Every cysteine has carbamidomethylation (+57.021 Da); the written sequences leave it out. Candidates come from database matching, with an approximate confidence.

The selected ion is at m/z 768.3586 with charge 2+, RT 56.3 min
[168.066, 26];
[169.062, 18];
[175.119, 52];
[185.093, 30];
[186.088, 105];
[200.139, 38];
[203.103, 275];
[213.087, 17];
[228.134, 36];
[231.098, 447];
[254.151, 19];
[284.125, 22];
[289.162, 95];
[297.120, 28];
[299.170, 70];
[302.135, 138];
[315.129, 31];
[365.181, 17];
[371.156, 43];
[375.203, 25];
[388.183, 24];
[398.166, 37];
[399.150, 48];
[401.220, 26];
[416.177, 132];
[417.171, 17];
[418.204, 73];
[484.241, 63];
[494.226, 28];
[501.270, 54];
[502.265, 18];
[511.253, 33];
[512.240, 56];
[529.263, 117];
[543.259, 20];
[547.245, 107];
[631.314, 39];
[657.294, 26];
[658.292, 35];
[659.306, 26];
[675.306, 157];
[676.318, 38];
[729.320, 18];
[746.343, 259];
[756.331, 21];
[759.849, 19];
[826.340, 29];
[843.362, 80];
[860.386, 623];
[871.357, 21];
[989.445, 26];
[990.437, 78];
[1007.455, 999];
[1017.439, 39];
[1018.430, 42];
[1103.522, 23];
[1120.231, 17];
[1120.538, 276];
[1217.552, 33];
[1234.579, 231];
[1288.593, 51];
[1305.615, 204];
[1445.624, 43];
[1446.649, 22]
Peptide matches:
  TEANLFNAQEENR | 99%
Elemental formula: C63H98N20O25
Calculated mass: 1534.7012 Da
Mass error: +0.9 ppm
Bonds covered: 11 of 12
Taxon: Ramazzottius varieornatus
Observed mass: 1534.703 Da
Residues the ladder does not order: T1-E2
Matched peaks:
[168.066, 26] "unassigned";
[169.062, 18] "unassigned";
[175.119, 52] "y1";
[185.093, 30] "unassigned";
[186.088, 105] "internal AN";
[200.139, 38] "internal NL-CO";
[203.103, 275] "a2";
[213.087, 17] "b2-H2O";
[228.134, 36] "internal NL";
[231.098, 447] "b2";
[254.151, 19] "unassigned";
[284.125, 22] "b3-H2O";
[289.162, 95] "y2";
[297.120, 28] "internal EAN-H2O";
[299.170, 70] "internal ANL";
[302.135, 138] "b3";
[315.129, 31] "internal EAN";
[365.181, 17] "unassigned";
[371.156, 43] "unassigned";
[375.203, 25] "internal NLF";
[388.183, 24] "a4";
[398.166, 37] "b4-H2O";
[399.150, 48] "b4-NH3";
[401.220, 26] "unassigned";
[416.177, 132] "b4";
[417.171, 17] "unassigned";
[418.204, 73] "y3";
[484.241, 63] "unassigned";
[494.226, 28] "unassigned";
[501.270, 54] "a5";
[502.265, 18] "unassigned";
[511.253, 33] "b5-H2O";
[512.240, 56] "b5-NH3";
[529.263, 117] "b5";
[543.259, 20] "unassigned";
[547.245, 107] "y4";
[631.314, 39] "unassigned";
[657.294, 26] "y5-H2O";
[658.292, 35] "unassigned";
[659.306, 26] "b6-NH3";
[675.306, 157] "y5";
[676.318, 38] "unassigned";
[729.320, 18] "y6-NH3";
[746.343, 259] "y6";
[756.331, 21] "unassigned";
[759.849, 19] "precursor-NH3++";
[826.340, 29] "unassigned";
[843.362, 80] "y7-NH3";
[860.386, 623] "y7";
[871.357, 21] "unassigned";
[989.445, 26] "y8-H2O";
[990.437, 78] "y8-NH3";
[1007.455, 999] "y8";
[1017.439, 39] "unassigned";
[1018.430, 42] "unassigned";
[1103.522, 23] "y9-NH3";
[1120.231, 17] "unassigned";
[1120.538, 276] "y9";
[1217.552, 33] "y10-NH3";
[1234.579, 231] "y10";
[1288.593, 51] "y11-NH3";
[1305.615, 204] "y11";
[1445.624, 43] "unassigned";
[1446.649, 22] "unassigned"

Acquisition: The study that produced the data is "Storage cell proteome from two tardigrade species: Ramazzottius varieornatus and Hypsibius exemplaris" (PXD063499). Species in the dataset: Ramazzottius varieornatus and Hypsibius exemplaris. Sample details: material: storage cells; treatment: starved 48 h. The enzyme used for digestion was trypsin. How were the spectra acquired? On Orbitrap Exploris 480, using HCD.